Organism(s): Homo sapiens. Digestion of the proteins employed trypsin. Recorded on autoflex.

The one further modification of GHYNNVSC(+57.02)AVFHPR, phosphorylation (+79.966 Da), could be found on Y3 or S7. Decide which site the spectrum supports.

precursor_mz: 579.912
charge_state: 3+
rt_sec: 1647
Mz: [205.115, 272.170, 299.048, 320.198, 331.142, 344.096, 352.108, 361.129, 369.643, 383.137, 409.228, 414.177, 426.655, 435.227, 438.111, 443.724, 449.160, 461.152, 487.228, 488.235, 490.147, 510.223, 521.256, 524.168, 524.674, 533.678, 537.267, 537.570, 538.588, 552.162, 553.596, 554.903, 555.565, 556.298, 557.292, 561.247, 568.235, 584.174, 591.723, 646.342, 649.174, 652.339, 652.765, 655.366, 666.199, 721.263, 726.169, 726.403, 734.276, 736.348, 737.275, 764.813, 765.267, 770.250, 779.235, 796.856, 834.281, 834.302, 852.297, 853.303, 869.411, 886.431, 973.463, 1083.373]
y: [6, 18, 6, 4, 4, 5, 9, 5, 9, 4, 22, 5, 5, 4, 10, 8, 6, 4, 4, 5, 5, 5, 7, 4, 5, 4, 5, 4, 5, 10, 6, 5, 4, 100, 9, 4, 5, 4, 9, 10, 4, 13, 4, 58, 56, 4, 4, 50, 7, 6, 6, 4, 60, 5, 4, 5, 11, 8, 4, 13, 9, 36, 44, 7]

Localization to Y3 is in line with b5 at 666.199, b6 at 765.267 and y8 at 973.463; localization to S7 is not. Site assignment: Y3 (GHY(+79.97)NNVSC(+57.02)AVFHPR).

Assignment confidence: firm, 99%
Peaks accounted for: y2 272.170, y3 409.228, y3²⁺ 205.115, y4 556.298, y5 655.366, y6 726.403, y7 886.431, y7²⁺ 443.724, y8 973.463, y8²⁺ 487.228, b3 438.111, b4 552.162, b5 666.199, b6 765.267, b6²⁺ 383.137, b7 852.297, b7²⁺ 426.655, b9 1083.373, b10²⁺ 591.723, y7-NH3 869.411, b5-NH3 649.174, b7-H2O 834.302, b9-NH3²⁺ 533.678, a6 737.275, internal-C(+57.02)AV 331.142